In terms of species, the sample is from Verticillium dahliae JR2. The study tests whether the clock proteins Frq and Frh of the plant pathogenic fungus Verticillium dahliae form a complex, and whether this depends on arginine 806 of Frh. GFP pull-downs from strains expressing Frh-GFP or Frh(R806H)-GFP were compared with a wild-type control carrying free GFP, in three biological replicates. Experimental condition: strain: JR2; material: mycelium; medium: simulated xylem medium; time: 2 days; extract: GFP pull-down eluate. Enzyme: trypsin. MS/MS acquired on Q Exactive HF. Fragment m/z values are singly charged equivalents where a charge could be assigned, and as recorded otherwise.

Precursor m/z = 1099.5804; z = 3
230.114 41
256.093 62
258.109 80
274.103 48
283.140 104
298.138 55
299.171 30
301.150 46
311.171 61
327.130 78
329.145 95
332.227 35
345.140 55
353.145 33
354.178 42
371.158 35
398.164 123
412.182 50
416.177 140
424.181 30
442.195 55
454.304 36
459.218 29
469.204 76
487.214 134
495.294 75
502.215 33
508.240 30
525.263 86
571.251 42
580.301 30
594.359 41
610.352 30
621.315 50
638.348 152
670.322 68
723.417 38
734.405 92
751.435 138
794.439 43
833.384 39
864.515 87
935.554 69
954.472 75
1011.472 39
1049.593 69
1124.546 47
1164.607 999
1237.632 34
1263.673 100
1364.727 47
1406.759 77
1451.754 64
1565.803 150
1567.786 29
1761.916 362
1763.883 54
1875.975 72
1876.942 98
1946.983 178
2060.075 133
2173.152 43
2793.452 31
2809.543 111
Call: AAADSAPEANLLIIANPVNSTVPIC[Carbamidomethyl]AEVYK[Carbamidomethyl]K
Certainty: 70%
Observed mass: 3295.719 Da
Fragment annotation: {"256.093": "int ADS-H2O", "258.109": "int AAD", "274.103": "int ADS", "283.140": "int ANP", "298.138": "int APE", "299.171": "int ANL", "301.150": "a4", "311.171": "int NPV", "329.145": "b4", "332.227": "y2", "345.140": "int AADS", "371.158": "int DSAP", "398.164": "b5-H2O", "412.182": "int PEAN", "416.177": "b5", "454.304": "int NLLI", "459.218": "a6", "469.204": "b6-H2O", "487.214": "b6", "495.294": "y3", "525.263": "int PEANL", "571.251": "int PIC[Carbamidomethyl]AE", "594.359": "y4", "638.348": "int PEANLL", "670.322": "int PIC[Carbamidomethyl]AEV", "794.439": "y6", "954.472": "y7", "1011.472": "b11", "1124.546": "b12", "1164.607": "y9", "1237.632": "b13", "1263.673": "y10", "1364.727": "y11", "1451.754": "y12", "1565.803": "y13", "1761.916": "y15", "1875.975": "y16", "1946.983": "y17", "2060.075": "y18", "2173.152": "y19", "2793.452": "y25-NH3"}